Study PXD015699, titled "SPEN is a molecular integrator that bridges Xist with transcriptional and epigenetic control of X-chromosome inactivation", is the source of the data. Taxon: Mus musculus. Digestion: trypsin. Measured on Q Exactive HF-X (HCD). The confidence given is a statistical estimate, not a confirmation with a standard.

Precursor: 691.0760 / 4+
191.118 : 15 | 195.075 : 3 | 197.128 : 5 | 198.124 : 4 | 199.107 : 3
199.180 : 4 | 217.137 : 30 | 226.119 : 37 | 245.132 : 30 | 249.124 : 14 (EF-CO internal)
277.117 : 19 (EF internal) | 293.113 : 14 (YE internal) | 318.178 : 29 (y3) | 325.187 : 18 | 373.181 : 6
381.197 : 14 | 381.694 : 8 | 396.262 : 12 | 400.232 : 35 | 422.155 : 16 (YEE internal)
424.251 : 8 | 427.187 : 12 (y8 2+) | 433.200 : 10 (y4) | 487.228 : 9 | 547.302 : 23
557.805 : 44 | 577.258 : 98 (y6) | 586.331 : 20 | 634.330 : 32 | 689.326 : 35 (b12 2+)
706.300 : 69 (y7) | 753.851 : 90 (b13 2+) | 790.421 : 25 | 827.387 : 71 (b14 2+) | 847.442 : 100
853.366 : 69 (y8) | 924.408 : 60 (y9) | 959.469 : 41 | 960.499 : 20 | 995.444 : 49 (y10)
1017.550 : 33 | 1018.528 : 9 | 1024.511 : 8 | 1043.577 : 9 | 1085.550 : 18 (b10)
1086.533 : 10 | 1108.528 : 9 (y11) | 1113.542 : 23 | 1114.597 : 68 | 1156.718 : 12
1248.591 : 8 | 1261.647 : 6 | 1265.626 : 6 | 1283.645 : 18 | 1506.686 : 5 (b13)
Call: KEDEKAAAEIYEEFLAAFEGSDGNK
Assignment confidence: firm, 99%
Modified residues: none
Theoretical neutral mass: 2760.2766 Da
Bonds covered: 11 of 24
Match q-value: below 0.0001
Organism: Mus musculus
Precursor neutral mass: 2760.275 Da